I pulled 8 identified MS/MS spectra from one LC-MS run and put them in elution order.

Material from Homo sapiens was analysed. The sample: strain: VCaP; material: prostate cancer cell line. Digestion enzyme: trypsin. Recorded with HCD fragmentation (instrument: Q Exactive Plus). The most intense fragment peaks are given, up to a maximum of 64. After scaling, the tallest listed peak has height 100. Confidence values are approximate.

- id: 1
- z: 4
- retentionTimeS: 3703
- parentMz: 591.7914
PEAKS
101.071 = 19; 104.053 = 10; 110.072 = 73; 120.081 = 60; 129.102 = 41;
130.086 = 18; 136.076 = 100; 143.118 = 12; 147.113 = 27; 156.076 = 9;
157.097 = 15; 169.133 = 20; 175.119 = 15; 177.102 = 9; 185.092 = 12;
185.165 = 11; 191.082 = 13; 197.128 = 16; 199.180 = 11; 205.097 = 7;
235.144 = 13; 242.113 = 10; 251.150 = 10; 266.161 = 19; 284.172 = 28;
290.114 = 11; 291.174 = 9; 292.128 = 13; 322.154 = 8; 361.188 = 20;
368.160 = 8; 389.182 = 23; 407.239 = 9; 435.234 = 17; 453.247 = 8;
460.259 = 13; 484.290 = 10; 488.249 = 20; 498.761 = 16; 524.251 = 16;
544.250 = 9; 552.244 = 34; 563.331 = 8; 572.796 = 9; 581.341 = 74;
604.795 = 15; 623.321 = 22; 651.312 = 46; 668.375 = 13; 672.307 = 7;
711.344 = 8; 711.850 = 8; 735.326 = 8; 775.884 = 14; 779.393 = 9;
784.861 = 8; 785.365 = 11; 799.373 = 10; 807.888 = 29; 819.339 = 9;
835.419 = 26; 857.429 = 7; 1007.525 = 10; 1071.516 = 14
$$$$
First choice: VPSGFYVGSYVHGAM[+15.9949]QSPSLHK
Posterior probability: 99%
Measured neutral mass: 2363.136 Da
Residues whose order the peaks leave open: V1-P2, S3-F5, G8-V11, G13-A14, S19-L20
Matched peaks: 101.071 imm Q; 104.053 imm M; 110.072 imm H; 120.081 imm F; 129.102 y1-H2O; 130.086 y1-NH3; 136.076 imm Y; 147.113 y1; 157.097 int(VG); 169.133 a2; 177.102 int(GF-CO); 185.092 int(PS); 197.128 b2; 205.097 int(GF); 242.113 int(PSG); 251.150 int(LH); 266.161 y2-H2O; 284.172 y2; 291.174 y5^2; 292.128 int(SGF); 368.160 int(GFY); 389.182 int(PSGF); 435.234 int(PSLH); 484.290 y4; 488.249 b5; 552.244 int(PSGFY); 563.331 y5-H2O; 572.796 y11-CH4SO^2; 581.341 y5; 604.795 y11^2; 623.321 a6; 651.312 b6; 668.375 y6; 711.344 b14^2; 711.850 b14^2 13C; 775.884 y15-CH4SO^2; 784.861 b15^2; 785.365 b15^2 13C; 799.373 y15-NH3^2; 807.888 y15^2; 857.429 y16^2; 1007.525 y10-CH4SO; 1071.516 y10

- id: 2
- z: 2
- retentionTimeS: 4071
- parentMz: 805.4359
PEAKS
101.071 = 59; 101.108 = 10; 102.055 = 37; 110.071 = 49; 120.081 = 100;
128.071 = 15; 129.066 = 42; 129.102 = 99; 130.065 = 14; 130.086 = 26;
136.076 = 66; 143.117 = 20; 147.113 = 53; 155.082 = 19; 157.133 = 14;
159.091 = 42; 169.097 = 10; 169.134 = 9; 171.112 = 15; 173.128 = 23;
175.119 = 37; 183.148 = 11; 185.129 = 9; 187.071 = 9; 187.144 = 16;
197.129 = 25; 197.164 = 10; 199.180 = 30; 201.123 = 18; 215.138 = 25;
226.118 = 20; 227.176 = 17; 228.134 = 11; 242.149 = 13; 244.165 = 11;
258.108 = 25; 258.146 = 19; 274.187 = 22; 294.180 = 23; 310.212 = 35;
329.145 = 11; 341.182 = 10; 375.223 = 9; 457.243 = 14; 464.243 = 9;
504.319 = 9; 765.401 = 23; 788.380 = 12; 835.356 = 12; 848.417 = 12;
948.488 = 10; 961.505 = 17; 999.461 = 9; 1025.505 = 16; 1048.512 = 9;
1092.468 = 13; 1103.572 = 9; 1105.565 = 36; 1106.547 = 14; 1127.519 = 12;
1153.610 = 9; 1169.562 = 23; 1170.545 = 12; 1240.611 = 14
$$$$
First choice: KIQLQEDINAYFK
Posterior probability: 99%
Measured neutral mass: 1608.857 Da
Residues whose order the peaks leave open: K1-Q3, E6-A10
Matched peaks: 101.071 imm Q; 101.108 a1; 102.055 imm E; 120.081 imm F; 129.102 y1-H2O; 130.086 y1-NH3; 136.076 imm Y; 147.113 y1; 294.180 y2; 457.243 y3; 999.461 y8; 1127.519 y9; 1153.610 b10; 1240.611 y10

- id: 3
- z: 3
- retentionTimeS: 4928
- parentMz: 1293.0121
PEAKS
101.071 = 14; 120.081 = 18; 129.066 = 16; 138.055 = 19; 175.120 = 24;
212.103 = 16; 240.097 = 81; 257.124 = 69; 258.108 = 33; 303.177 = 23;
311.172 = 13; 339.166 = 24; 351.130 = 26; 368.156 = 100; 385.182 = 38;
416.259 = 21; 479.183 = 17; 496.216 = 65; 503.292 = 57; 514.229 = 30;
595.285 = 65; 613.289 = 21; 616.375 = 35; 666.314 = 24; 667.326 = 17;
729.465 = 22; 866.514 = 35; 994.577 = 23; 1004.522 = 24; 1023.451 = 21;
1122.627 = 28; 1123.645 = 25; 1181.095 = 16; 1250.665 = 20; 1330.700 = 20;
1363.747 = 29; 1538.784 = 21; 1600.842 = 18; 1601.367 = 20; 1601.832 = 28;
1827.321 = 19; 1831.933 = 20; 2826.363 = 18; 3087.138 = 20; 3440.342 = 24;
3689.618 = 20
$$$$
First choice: EQQQVATQQLAFQQQLLQM[+15.9949]QQLQQQHLLSLQR
Posterior probability: 90%
Measured neutral mass: 3876.014 Da
Residues whose order the peaks leave open: E1-Q2, A6-L16, L17-Q23
Matched peaks: 101.071 imm Q; 120.081 imm F; 175.120 y1; 240.097 b2-H2O; 257.124 int(QQ); 258.108 b2; 303.177 y2; 368.156 b3-H2O; 385.182 int(QQQ); 416.259 y3; 496.216 b4-H2O; 503.292 y4; 514.229 b4; 595.285 b5-H2O; 613.289 b5; 616.375 y5; 666.314 b6-H2O; 729.465 y6; 866.514 y7; 994.577 y8; 1004.522 y16^2; 1122.627 y9

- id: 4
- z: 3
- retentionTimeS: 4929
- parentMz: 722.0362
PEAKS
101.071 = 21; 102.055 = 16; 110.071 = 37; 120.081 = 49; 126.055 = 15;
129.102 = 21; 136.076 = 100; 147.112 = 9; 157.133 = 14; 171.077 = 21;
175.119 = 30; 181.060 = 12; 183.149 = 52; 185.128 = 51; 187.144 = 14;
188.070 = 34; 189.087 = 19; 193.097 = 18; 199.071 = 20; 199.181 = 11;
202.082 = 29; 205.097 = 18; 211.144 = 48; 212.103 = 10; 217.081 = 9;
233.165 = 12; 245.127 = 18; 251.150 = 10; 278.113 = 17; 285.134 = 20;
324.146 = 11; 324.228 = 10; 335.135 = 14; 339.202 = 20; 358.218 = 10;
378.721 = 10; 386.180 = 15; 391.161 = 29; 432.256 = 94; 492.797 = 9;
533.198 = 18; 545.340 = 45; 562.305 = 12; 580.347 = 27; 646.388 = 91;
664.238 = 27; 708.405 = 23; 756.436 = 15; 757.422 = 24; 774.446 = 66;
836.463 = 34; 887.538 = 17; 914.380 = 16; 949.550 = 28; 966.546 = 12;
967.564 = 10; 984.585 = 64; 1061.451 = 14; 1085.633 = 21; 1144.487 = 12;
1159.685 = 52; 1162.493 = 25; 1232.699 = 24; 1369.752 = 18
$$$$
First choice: ESGYNMIHFTPLQTLGLSR
Posterior probability: 99%
Measured neutral mass: 2163.087 Da
Residues whose order the peaks leave open: E1-S2, G3-I7, G16-S18
Matched peaks: 101.071 imm Q; 102.055 a1; 110.071 imm H; 120.081 imm F; 136.076 imm Y; 175.119 y1; 183.149 int(PL-CO); 189.087 a2; 199.071 b2-H2O; 211.144 int(PL); 217.081 b2; 245.127 y2-NH3; 251.150 int(IH); 278.113 int(YN); 285.134 int(HF); 335.135 int(GYN); 339.202 int(PLQ); 378.721 y7-H2O^2; 386.180 int(HFT); 432.256 y4; 492.797 y9^2; 533.198 b5-H2O; 545.340 y5; 646.388 y6; 664.238 b6-H2O; 756.436 y7-H2O; 757.422 y7-NH3; 774.446 y7; 887.538 y8; 914.380 b8-H2O; 967.564 y9-NH3; 984.585 y9; 1061.451 b9-H2O; 1085.633 y10; 1162.493 b10-H2O; 1232.699 y11; 1369.752 y12

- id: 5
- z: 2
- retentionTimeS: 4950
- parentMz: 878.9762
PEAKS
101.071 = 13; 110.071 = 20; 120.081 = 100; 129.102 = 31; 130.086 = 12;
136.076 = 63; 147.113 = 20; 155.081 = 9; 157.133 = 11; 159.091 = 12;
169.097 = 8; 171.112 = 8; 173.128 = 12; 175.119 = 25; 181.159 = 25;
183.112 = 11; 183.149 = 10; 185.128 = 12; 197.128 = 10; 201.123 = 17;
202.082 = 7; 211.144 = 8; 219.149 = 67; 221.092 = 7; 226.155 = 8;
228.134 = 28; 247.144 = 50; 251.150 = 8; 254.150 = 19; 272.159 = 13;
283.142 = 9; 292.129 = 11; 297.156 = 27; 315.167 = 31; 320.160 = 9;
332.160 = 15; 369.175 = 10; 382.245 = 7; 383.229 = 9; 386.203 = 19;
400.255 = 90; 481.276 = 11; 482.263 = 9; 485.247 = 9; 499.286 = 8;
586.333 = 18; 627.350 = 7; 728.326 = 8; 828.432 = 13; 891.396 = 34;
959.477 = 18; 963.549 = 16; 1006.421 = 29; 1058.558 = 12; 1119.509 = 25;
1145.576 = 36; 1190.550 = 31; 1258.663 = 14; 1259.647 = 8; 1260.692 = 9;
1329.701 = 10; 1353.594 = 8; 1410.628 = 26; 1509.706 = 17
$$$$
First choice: LNSLAISVMNQWPGVK
Posterior probability: 99%
Measured neutral mass: 1755.938 Da
Residues whose order the peaks leave open: L1-N2, S7-V8, N10-Q11, P13-V15
Matched peaks: 101.071 imm Q; 129.102 y1-H2O; 130.086 y1-NH3; 147.113 y1; 159.091 imm W; 228.134 b2; 254.150 int(PGV); 272.159 int(SLA); 297.156 b3-H2O; 315.167 b3; 382.245 y4-H2O; 383.229 y4-NH3; 386.203 int(NSLA); 400.255 y4; 481.276 b5-H2O; 482.263 b5-NH3; 499.286 b5; 586.333 y5; 828.432 y7; 959.477 y8; 1145.576 y10; 1258.663 y11; 1329.701 y12

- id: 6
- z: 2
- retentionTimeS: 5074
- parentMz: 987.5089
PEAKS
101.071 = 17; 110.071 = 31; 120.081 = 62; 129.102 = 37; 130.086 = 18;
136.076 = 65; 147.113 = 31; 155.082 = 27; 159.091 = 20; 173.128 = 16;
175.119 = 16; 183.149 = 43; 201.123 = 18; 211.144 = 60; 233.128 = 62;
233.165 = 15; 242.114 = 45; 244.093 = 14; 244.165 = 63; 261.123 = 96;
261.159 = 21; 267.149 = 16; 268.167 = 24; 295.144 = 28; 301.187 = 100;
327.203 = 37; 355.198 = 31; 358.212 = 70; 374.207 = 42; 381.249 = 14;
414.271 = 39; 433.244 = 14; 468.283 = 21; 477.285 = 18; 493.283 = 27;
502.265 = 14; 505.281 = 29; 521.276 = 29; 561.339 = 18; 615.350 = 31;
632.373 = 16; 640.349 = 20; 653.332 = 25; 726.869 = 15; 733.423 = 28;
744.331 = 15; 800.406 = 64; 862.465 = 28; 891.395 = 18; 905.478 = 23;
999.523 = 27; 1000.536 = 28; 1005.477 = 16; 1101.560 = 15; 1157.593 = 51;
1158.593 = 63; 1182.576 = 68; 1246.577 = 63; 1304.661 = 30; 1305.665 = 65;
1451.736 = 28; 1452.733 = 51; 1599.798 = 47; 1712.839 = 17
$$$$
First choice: SPGIIFIPGYLSYM[+15.9949]NGTK
Posterior probability: 90%
Measured neutral mass: 1973.003 Da
Residues whose order the peaks leave open: S1-G3, P8-T17
Matched peaks: 120.081 imm F; 129.102 y1-H2O; 130.086 y1-NH3; 136.076 imm Y; 147.113 y1; 242.114 b3; 327.203 a4; 355.198 b4; 468.283 b5; 502.265 y5-CH4SO; 615.350 b6; 1182.576 y11-CH4SO; 1246.577 y11

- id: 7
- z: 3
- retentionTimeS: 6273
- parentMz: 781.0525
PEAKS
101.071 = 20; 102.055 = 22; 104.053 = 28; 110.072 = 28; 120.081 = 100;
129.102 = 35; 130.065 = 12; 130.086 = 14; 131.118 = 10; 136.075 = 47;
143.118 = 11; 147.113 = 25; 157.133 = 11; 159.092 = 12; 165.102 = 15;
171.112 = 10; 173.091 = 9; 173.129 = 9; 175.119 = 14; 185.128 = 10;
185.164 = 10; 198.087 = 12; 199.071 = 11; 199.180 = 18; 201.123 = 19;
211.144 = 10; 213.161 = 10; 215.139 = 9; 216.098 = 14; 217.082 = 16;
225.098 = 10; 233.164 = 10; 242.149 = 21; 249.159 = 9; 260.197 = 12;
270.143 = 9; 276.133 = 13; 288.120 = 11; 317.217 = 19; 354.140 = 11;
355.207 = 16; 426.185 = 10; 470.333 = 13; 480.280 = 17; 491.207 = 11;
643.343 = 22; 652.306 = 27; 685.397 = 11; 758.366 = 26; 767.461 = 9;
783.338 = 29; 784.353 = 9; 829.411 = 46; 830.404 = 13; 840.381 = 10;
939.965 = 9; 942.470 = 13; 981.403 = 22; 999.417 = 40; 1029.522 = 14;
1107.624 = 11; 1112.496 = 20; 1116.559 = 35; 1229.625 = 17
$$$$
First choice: SHEVQAMSELISSIADYYGIK
Posterior probability: 99%
Measured neutral mass: 2340.136 Da
Residues whose order the peaks leave open: S1-H2, V4-A6, S8-E9, S13-I14
Matched peaks: 101.071 imm Q; 102.055 imm E; 104.053 imm M; 110.072 imm H; 129.102 y1-H2O; 130.086 y1-NH3; 136.075 imm Y; 143.118 int(GI-CO); 147.113 y1; 157.133 int(IA-CO); 171.112 int(GI); 173.129 int(IS-CO); 185.128 int(IA); 199.071 int(SE-H2O); 201.123 int(IS); 217.082 int(SE); 225.098 b2; 260.197 y2; 317.217 y3; 354.140 b3; 480.280 y4; 491.207 b9-H2O^2; 643.343 y5; 652.306 b6; 758.366 y6; 783.338 b7; 829.411 y7; 981.403 b9-H2O; 999.417 b9; 1029.522 y9; 1112.496 b10; 1116.559 y10; 1229.625 y11

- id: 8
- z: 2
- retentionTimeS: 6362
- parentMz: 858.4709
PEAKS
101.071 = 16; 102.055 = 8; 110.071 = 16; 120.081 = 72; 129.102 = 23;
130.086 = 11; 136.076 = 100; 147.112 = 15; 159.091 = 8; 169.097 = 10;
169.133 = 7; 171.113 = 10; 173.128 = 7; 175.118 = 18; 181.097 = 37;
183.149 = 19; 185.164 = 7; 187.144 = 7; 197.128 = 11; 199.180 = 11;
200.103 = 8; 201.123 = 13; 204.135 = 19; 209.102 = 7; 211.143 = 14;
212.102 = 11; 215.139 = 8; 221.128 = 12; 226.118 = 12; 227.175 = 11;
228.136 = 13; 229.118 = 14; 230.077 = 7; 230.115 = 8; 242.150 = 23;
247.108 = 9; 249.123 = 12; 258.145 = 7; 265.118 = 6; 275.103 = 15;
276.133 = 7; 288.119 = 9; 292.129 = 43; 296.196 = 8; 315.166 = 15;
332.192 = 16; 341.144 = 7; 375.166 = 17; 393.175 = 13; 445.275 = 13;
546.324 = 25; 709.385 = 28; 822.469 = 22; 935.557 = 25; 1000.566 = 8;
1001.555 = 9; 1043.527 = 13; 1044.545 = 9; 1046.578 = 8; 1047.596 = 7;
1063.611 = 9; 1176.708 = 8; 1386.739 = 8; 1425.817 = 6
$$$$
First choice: YQTFLQLLYTLQGK
Posterior probability: 99%
Measured neutral mass: 1714.927 Da
Residues whose order the peaks leave open: Y1-Q2, F4-L5
Matched peaks: 101.071 imm Q; 120.081 imm F; 129.102 y1-H2O; 130.086 y1-NH3; 136.076 imm Y; 147.112 y1; 187.144 int(TL-CO); 197.128 int(TL-H2O); 199.180 int(LL-CO); 204.135 y2; 212.102 int(QT-H2O); 215.139 int(TL); 221.128 int(TF-CO); 227.175 int(LL); 230.115 int(QT); 242.150 int(LQ); 247.108 int(YT-H2O); 249.123 int(TF); 265.118 int(YT); 275.103 b2-NH3; 292.129 b2; 315.166 y3-NH3; 332.192 y3; 375.166 b3-H2O; 393.175 b3; 445.275 y4; 546.324 y5; 709.385 y6; 822.469 y7; 935.557 y8; 1046.578 y9-NH3; 1063.611 y9